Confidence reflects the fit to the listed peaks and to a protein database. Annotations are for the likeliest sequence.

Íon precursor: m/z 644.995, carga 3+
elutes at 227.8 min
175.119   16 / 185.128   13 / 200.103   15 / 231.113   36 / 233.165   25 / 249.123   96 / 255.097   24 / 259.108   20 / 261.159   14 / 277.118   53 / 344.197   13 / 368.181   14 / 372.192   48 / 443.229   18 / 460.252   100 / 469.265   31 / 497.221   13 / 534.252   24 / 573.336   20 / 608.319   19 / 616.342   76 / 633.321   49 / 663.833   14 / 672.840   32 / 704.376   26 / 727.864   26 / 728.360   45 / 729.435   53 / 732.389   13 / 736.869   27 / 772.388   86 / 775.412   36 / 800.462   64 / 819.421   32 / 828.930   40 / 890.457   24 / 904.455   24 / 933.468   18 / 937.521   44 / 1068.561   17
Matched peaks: 175.119 -> y_1 +R | 460.252 -> y_4 +PTS | 616.342 -> y_6 +GV | 800.462 -> y_8 +AL | 937.521 -> y_9 +H | 469.265 -> y_9++ | 1068.561 -> y_10 +M | 608.319 -> y_11++ +F | 672.840 -> y_12++ +E | 736.869 -> y_13++ +Q | 772.388 -> y_14++ +A | 828.930 -> y_15++ +L | 277.118 -> b_2 +EF | 663.833 -> y_12-H2O++ | 727.864 -> y_13-H2O++ | 259.108 -> b_2-H2O | 372.192 -> b_3-H2O | 443.229 -> b_4-H2O | 728.360 -> b_13-H2O++ | 249.123 -> a_2 | 185.128 -> int(LA) | 200.103 -> int(AQ) | 233.165 -> int(FL-CO) | 261.159 -> int(FL)
Possible sequences:
1. EFLAQEFMHALGVPTSR: 99%
Modified residues: none | Monoisotopic mass: 1931.9564 Da | Bonds covered: 11 of 16 | Neutral mass: 1931.963 Da | Stretches of unproven order: E1-F2, A10-L11, G12-V13, P14-S16

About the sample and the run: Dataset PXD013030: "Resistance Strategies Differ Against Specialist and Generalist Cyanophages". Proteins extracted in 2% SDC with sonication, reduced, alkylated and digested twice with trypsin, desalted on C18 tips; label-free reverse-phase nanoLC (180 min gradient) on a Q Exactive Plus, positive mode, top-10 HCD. Sample conditions: organism: Synechococcus; treatment: cyanophage infection. Peptides were produced with trypsin as the protease. Precursor fragmentation: HCD.